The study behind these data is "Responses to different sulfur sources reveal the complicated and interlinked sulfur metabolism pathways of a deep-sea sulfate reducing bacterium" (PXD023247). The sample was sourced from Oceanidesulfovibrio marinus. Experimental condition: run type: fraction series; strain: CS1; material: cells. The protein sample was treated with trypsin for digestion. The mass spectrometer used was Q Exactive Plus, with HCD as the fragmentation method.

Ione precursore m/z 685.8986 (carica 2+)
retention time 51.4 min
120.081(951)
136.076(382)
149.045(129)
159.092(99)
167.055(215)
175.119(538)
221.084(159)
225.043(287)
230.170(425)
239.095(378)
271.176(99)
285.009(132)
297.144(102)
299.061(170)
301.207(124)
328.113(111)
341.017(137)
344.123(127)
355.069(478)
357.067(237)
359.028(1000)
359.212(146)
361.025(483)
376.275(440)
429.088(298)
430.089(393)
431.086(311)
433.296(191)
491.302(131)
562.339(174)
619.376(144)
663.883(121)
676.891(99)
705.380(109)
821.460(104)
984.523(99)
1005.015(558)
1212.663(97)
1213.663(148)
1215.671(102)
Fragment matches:
175.119  y1
359.212  b1
821.460  b5
984.523  b6
271.176  y2-NH3
676.891  prec-H2O^2
120.081  immonium F
136.076  immonium Y
230.170  cleaved tag
Rank 1: [TMT6plex]-ETFLTYVLR (prob. 99%)
Modified residues: a TMT 6/10/11-plex tag on the N-terminus; Calculated monoisotopic mass: 1369.7808 Da; Mass error: +1.3 ppm; Backbone bonds with an ion: 4 of 8; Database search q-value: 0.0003; Residues whose order the peaks leave open: T2-T5, V7-L8